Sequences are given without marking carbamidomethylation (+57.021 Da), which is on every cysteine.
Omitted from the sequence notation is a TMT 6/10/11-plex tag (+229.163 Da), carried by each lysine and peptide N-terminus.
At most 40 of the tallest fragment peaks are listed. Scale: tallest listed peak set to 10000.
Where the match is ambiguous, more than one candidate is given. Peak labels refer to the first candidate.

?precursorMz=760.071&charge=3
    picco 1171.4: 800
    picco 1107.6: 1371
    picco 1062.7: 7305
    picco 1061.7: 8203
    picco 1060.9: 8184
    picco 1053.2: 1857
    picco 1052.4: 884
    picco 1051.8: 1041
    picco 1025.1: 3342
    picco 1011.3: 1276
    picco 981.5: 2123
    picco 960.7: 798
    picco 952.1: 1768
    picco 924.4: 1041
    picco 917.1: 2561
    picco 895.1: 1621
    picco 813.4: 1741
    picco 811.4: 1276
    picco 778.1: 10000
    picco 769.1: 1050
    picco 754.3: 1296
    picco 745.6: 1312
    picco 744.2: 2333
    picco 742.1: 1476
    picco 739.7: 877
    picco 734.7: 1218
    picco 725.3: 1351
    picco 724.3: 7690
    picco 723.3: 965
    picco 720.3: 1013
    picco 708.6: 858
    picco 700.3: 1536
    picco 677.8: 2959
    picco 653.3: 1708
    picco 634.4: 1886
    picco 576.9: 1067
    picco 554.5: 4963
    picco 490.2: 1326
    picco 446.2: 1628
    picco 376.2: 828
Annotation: 376.2 [y1 +K] | 490.2 [y2 +N] | 653.3 [y3 +Y] | 1107.6 [y5 +PK] | 554.5 [y5(2+)] | 634.4 [y6(2+) +C] | 677.8 [y7(2+) +S] | 734.7 [y8(2+) +I] | 778.1 [y9(2+) +S] | 917.1 [y11(2+) +YD] | 981.5 [y12(2+) +E] | 446.2 [b2 +SE] | 724.3 [b4 +YD] | 811.4 [b5 +S] | 924.4 [b6 +I] | 1011.3 [b7 +S] | 1171.4 [b8 +C] | 813.4 [b10(2+) +PK] | 895.1 [b11(2+) +Y] | 952.1 [b12(2+) +N] | 754.3 [p-H2O(3+)] | 725.3 [b4 isotope]
ID: SEYDSISCPKYNK
Posterior probability: 0.99
Alternatives: none found
Chemical formula: C92[13C]12H163N20[15N]3O31S; Source protein: Ubiquitin carboxyl-terminal hydrolase 2 (UBP2, Q01476); Residues: 137-149; Order taken from the database: Y3-D4, P9-K10

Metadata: Sample origin: Saccharomyces cerevisiae. Experimental condition: run type: fraction series; method: TMT 2-plex, multinotch SPS-MS3, Orbitrap Fusion; fraction: super-fraction 4. Fragments were measured at unit resolution, so match them within 0.5 m/z.